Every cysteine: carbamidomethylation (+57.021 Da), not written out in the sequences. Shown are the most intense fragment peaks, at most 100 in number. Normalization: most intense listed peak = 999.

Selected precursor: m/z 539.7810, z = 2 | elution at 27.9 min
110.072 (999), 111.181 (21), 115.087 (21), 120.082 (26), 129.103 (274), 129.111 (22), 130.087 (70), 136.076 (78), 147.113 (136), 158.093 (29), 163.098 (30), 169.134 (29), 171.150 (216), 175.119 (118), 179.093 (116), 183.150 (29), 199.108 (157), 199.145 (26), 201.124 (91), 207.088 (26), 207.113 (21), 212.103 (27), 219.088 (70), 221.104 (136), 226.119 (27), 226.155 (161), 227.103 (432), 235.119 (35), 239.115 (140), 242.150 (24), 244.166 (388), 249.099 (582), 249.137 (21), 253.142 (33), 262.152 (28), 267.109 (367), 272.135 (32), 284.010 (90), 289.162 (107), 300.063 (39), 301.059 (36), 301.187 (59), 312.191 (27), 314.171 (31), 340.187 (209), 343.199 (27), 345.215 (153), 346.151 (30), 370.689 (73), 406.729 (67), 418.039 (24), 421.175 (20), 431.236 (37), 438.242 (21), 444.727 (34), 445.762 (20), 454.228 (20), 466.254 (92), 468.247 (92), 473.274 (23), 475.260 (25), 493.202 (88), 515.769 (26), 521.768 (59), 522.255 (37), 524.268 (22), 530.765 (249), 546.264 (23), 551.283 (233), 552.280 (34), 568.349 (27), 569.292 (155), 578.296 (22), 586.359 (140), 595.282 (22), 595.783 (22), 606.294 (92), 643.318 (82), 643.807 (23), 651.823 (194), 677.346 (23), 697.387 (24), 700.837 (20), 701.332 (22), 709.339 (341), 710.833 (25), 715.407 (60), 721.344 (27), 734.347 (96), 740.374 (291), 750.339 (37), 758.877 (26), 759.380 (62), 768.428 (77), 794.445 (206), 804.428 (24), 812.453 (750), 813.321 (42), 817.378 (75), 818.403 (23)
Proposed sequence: [+42.0106]-SHPELQTPK - 99%
Mods: acetylation on the N-terminus | Molecular formula: C47H75N13O16 | Calculated monoisotopic mass: 1077.5455 Da | Precursor mass error: +1.8 ppm | Explained intensity: 61%
Peak assignments: {"y1": 147.11, "y2": 244.17, "y3": 345.22, "y4": 473.27, "y5": 586.36, "y6": 715.41, "y7": 812.45, "y7++": 406.73, "y8++": 475.26, "b2": 267.11, "b4": 493.20, "b5": 606.29, "b6": 734.35, "y1-H2O": 129.10, "y1-NH3": 130.09, "y2-H2O": 226.16, "y5-H2O": 568.35, "y6-H2O": 697.39, "y7-H2O": 794.45, "y8-H2O++": 466.25, "b2-H2O": 249.10, "b3-H2O": 346.15, "b7-H2O": 817.38, "a2": 239.12, "a5": 578.30, "TP internal": 199.11, "PE internal": 227.10, "HP internal": 235.12, "LQ internal": 242.15, "PEL internal": 340.19, "LQT internal": 343.20, "PELQ internal": 468.25, "PELQT internal": 569.29, "H immonium": 110.07}

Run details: The material is from Homo sapiens. The protein sample was treated with trypsin for digestion. MS2 fragmentation method: HCD.